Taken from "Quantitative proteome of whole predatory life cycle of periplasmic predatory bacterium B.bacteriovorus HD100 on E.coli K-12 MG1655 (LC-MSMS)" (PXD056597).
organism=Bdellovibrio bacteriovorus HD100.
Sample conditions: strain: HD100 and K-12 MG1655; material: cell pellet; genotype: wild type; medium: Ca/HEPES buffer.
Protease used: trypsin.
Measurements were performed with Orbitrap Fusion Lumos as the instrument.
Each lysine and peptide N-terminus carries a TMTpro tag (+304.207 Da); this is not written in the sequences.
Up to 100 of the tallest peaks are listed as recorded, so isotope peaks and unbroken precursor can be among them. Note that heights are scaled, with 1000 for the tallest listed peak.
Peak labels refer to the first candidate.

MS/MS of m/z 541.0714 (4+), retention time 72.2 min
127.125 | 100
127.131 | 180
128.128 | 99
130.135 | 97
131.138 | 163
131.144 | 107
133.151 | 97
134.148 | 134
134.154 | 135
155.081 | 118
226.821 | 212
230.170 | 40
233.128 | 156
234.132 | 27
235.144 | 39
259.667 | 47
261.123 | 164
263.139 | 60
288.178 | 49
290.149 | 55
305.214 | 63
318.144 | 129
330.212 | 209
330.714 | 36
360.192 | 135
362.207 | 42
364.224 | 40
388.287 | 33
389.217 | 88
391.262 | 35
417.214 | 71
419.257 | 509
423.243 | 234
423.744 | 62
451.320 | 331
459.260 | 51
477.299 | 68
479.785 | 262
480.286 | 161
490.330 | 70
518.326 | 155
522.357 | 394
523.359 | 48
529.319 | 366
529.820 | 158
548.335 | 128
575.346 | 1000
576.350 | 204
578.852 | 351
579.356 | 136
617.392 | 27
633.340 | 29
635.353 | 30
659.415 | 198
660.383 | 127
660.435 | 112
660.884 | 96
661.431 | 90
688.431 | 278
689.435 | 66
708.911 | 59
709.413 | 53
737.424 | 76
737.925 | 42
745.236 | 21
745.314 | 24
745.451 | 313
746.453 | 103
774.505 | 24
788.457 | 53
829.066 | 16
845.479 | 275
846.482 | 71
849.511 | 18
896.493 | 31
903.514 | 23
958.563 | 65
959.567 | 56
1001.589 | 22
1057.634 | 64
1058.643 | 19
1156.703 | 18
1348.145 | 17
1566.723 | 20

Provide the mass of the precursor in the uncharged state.
2160.256 Da [(m/z − 1.00728) × 4].

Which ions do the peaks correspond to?
451.320 -> y1 +K; 522.357 -> y2 +A; 659.415 -> y3 +H; 330.212 -> y3++; 788.457 -> y4 +E; 845.479 -> y5 +G; 423.243 -> y5++; 958.563 -> y6 +I; 479.785 -> y6++; 1057.634 -> y7 +V; 529.319 -> y7++; 1156.703 -> y8 +V; 578.852 -> y8++; 660.383 -> y9++ +Y; 708.911 -> y10++ +P; 737.424 -> y11++ +G; 419.257 -> b1 +N; 518.326 -> b2 +V; 575.346 -> b3 +G; 688.431 -> b4 +L; 745.451 -> b5 +G; 391.262 -> a1; 490.330 -> a2; 660.435 -> a4; 155.081 -> internal GP; 233.128 -> internal PY-CO; 235.144 -> internal YV-CO; 261.123 -> internal PY; 263.139 -> internal YV; 318.144 -> internal GPY; 360.192 -> internal PYV; 362.207 -> internal YVV; 417.214 -> internal GPYV; 459.260 -> internal PYVV; 305.214 -> intact tag; 127.125 -> tag reporter; 127.131 -> tag reporter; 128.128 -> tag reporter; 130.135 -> tag reporter; 131.138 -> tag reporter; 131.144 -> tag reporter; 133.151 -> tag reporter; 134.148 -> tag reporter; 134.154 -> tag reporter; 234.132 -> internal PY-CO isotope; 330.714 -> y3++ isotope; 423.744 -> y5++ isotope; 480.286 -> y6++ isotope; 523.359 -> y2 isotope; 529.820 -> y7++ isotope; 576.350 -> b3 isotope; 579.356 -> y8++ isotope; 660.884 -> y9++ isotope; 689.435 -> b4 isotope; 709.413 -> y10++ isotope; 737.925 -> y11++ isotope; 746.453 -> b5 isotope; 846.482 -> y5 isotope; 959.567 -> y6 isotope; 1058.643 -> y7 isotope

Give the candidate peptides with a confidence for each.
NVGLGPYVVIGEHAK (confident, 99%)

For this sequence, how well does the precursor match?
Theoretical m/z = 541.0711, thus error = +0.6 ppm.

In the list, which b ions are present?
b1, b2, b3, b4 and b5.